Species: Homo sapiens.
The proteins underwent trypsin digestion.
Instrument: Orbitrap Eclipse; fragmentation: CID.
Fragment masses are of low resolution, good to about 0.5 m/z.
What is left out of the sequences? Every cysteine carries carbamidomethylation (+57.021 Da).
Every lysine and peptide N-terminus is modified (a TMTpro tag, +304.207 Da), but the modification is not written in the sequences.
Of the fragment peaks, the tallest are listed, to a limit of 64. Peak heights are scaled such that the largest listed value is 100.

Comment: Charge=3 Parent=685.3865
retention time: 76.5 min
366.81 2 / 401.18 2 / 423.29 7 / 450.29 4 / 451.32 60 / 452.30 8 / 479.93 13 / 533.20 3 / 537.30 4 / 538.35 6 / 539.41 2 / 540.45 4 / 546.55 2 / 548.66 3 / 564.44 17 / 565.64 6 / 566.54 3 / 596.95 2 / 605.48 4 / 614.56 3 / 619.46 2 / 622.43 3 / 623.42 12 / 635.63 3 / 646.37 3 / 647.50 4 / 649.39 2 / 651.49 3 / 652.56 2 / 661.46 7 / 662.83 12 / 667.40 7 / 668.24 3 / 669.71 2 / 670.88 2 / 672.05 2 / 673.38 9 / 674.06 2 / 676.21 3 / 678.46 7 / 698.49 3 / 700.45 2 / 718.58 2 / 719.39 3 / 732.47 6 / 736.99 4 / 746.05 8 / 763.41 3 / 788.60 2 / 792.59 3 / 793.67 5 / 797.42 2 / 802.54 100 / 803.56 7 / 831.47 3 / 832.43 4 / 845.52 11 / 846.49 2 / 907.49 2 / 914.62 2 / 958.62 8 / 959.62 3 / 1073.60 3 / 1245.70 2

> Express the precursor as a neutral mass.
First m/z − 1.00728, then × 3: 2053.138 Da.

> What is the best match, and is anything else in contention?
AENLLLDGDMNIK (confidence 99%)

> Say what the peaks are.
451.32 y1
564.44 y2
678.46 y3
605.48 y8++
718.58 y10++
619.46 b3
732.47 b4
845.52 b5
958.62 b6
479.93 b6++
1073.60 b7
537.30 b7++
1245.70 b9
623.42 b9++
802.54 b12++
661.46 y3-NH3
907.49 y5-NH3
452.30 y1 13C
565.64 y2 13C
846.49 b5 13C
959.62 b6 13C

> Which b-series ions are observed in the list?
b3, b4, b5, b6, b7, b9 and b12.